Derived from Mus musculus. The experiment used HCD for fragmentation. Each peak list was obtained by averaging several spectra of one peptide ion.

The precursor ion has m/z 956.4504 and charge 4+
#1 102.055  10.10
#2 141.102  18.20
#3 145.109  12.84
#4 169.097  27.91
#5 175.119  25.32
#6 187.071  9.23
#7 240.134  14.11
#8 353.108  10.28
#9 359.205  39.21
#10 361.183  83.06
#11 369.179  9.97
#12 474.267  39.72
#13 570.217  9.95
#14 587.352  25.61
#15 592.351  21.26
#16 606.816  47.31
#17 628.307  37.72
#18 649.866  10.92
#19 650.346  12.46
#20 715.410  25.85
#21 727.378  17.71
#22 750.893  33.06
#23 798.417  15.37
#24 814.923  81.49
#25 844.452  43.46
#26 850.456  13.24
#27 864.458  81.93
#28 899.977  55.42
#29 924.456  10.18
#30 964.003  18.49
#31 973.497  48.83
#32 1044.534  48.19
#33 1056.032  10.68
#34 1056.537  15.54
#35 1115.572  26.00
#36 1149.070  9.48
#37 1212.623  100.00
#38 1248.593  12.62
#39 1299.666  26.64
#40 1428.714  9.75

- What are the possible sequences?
  * [iTRAQ4plex]-VDGPDVALK[iTRAQ4plex]DSDQVAQS[Phospho]DGEESPAAEEQLLGER (0.95)
* [iTRAQ4plex]-VDGPDVALK[iTRAQ4plex]DSDQVAQSDGEES[Phospho]PAAEEQLLGER (0.05)

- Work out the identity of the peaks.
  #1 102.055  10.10 Imm-E
#2 141.102  18.20 internal PA-CO
#3 145.109  12.84 cleaved tag
#4 169.097  27.91 internal PA
#5 175.119  25.32 y1
#6 187.071  9.23 internal GE
#7 240.134  14.11 internal PAA
#8 353.108  10.28 n/a
#9 359.205  39.21 b2
#10 361.183  83.06 y3
#11 369.179  9.97 internal GPDV
#12 474.267  39.72 y4
#13 570.217  9.95 n/a
#14 587.352  25.61 y5
#15 592.351  21.26 b9++
#16 606.816  47.31 y11++
#17 628.307  37.72 b5
#18 649.866  10.92 b10++
#19 650.346  12.46 n/a
#20 715.410  25.85 y6
#21 727.378  17.71 b6
#22 750.893  33.06 b12++
#23 798.417  15.37 b7
#24 814.923  81.49 b13++
#25 844.452  43.46 y7
#26 850.456  13.24 n/a
#27 864.458  81.93 b14++
#28 899.977  55.42 b15++
#29 924.456  10.18 n/a
#30 964.003  18.49 b16++
#31 973.497  48.83 y8
#32 1044.534  48.19 y9
#33 1056.032  10.68 b18-H3PO4++
#34 1056.537  15.54 b18-H3PO4++ isotope
#35 1115.572  26.00 y10
#36 1149.070  9.48 b20-H3PO4++
#37 1212.623  100.00 y11
#38 1248.593  12.62 n/a
#39 1299.666  26.64 y12
#40 1428.714  9.75 n/a

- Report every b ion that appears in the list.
  b2, b5, b6, b7, b9, b10, b12, b13, b14, b15 and b16.